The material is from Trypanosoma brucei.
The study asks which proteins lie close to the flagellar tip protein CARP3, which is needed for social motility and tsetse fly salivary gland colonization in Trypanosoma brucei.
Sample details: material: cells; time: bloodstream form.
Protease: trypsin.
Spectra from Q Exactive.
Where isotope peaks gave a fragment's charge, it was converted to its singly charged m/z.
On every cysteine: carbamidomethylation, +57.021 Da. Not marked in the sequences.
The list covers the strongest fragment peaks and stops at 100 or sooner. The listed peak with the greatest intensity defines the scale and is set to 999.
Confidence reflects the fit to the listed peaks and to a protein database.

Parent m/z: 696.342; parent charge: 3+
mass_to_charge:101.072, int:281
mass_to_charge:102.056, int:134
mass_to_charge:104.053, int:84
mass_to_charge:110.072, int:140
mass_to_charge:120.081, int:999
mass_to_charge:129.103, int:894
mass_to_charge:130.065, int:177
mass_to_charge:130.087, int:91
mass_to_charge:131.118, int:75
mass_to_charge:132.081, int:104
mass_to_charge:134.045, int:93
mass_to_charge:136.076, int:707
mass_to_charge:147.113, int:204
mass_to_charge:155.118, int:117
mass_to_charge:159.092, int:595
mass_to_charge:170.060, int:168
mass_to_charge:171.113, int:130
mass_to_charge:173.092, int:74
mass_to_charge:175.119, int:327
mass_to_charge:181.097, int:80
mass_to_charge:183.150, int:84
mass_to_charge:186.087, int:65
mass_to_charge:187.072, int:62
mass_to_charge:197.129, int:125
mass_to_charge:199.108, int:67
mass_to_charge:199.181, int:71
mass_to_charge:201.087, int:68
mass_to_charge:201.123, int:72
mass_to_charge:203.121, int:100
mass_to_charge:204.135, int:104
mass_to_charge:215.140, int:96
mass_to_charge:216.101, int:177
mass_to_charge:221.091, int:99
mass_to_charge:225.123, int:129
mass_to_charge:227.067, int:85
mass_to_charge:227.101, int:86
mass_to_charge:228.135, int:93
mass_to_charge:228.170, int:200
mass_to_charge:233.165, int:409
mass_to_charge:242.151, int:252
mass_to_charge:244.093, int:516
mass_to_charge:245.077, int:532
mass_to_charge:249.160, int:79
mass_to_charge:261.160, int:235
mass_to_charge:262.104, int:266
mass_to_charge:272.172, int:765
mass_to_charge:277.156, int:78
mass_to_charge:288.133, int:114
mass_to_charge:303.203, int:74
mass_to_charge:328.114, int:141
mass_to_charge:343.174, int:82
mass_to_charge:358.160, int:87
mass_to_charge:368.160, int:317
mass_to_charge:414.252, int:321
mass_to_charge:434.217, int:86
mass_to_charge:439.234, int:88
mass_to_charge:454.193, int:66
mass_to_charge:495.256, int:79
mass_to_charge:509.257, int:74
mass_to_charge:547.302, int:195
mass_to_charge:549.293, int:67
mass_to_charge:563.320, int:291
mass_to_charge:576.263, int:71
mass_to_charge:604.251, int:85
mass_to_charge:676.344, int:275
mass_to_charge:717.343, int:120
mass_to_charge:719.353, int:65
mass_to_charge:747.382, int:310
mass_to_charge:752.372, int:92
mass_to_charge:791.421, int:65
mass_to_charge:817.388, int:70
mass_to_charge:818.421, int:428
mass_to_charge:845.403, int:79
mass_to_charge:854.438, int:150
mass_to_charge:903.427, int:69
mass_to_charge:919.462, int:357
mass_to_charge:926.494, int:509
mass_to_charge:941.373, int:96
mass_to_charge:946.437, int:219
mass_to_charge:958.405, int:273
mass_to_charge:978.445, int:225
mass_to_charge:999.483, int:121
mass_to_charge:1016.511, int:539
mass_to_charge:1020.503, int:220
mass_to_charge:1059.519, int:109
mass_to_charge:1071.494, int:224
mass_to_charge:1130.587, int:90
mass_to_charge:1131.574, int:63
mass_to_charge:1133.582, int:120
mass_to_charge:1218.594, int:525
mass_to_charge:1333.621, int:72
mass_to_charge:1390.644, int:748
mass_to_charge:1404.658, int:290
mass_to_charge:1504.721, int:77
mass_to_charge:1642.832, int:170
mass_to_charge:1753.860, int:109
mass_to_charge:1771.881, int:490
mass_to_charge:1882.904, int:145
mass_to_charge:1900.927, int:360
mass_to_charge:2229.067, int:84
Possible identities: {"WEEMRPELPTAAELQMR": "secure, 99%"}
Modifications: none | Formula: C90H143N25O28S2 | Theoretical neutral mass: 2085.9976 Da | Explained intensity: 28% | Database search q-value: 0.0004 | Protein's organism: Trypanosoma brucei | Neutral mass: 2086.004 Da
Explained peaks: {"101.072": "immonium Q", "102.056": "immonium E", "104.053": "immonium M", "159.092": "immonium W", "175.119": "y1+", "288.133": "a2+", "434.217": "y3+", "547.302": "y4+", "576.263": "b9-NH3++", "676.344": "y5+", "747.382": "y6+", "818.421": "y7+", "919.462": "y8+", "941.373": "b7-NH3+", "958.405": "b7+", "999.483": "y9-NH3+", "1016.511": "y9+", "1071.494": "b8+", "1642.832": "y14+", "1753.860": "y15-H2O+", "1771.881": "y15+", "1882.904": "y16-H2O+", "1900.927": "y16+"}